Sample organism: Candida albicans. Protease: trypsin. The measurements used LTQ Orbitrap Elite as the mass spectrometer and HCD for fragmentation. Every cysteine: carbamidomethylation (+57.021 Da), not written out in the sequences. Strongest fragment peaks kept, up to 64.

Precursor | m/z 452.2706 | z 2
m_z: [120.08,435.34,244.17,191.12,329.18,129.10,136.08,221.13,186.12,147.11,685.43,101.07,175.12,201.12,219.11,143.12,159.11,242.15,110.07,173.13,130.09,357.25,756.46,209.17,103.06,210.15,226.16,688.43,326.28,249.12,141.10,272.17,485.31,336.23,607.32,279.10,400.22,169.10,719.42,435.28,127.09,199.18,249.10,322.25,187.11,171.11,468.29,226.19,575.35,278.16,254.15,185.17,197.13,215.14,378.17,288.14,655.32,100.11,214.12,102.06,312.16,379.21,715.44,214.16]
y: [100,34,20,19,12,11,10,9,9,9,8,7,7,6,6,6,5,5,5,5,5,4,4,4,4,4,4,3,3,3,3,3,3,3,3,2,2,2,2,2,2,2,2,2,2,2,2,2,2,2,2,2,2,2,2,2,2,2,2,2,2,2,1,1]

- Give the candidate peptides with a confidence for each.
  - FASIQLPK (0.99)

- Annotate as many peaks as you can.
    147.11 y1
  244.17 y2
  357.25 y3
  485.31 y4
  685.43 y6
  756.46 y7
  219.11 b2
  129.10 y1-H2O
  130.09 y1-NH3
  226.16 y2-H2O
  468.29 y4-NH3
  288.14 b3-H2O
  191.12 a2
  173.13 int. SI-CO
  201.12 int. SI
  214.16 int. IQ-CO
  242.15 int. IQ
  329.18 int. SIQ
  400.22 int. ASIQ
  101.07 Q immonium
  120.08 F immonium